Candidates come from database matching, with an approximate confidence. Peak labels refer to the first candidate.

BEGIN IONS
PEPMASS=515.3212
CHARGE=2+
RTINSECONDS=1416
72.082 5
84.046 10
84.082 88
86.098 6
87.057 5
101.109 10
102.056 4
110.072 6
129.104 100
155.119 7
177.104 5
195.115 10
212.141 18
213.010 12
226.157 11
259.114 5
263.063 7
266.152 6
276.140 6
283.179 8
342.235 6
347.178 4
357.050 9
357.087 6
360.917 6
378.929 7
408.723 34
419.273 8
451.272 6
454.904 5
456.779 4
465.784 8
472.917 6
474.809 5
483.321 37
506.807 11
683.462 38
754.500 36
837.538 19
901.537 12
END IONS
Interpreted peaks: 683.462 (y6), 342.235 (y6^2), 754.500 (y7), 901.537 (y8), 451.272 (y8^2), 276.140 (b2), 347.178 (b3), 456.779 (b8^2), 837.538 (y8-CH4SO), 419.273 (y8-CH4SO^2), 212.141 (b2-CH4SO), 259.114 (b2-NH3), 283.179 (b3-CH4SO), 101.109 (a1), 483.321 (prec-CH4SO^2), 506.807 (prec-NH3^2), 72.082 (immonium V), 84.082 (immonium K-NH3), 86.098 (immonium L/I)
Best match: KM[Oxidation]APALRKV (99%)
Modified residues: oxidation on M2
Formula: C45H84N14O11S
Error: +11.0 ppm
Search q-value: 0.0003
Protein: NADH dehydrogenase [ubiquinone] iron-sulfur protein 7, mitochondrial (NDUFS7, O75251)
Residues: 129-137
Protein's organism: Homo sapiens
Order taken from the database: P4-K8

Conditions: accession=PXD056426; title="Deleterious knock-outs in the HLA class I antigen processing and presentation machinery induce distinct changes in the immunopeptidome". The sample was taken from Homo sapiens. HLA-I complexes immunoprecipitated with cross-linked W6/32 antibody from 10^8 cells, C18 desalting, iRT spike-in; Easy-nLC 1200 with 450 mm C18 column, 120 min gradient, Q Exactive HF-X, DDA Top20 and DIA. Conditions of this sample: strain: HAP1; material: cultured cells; extract: HLA class I immunopeptides (W6/32 immunoprecipitation). Note that the peptides were measured with no protease digestion. Acquired with HCD fragmentation.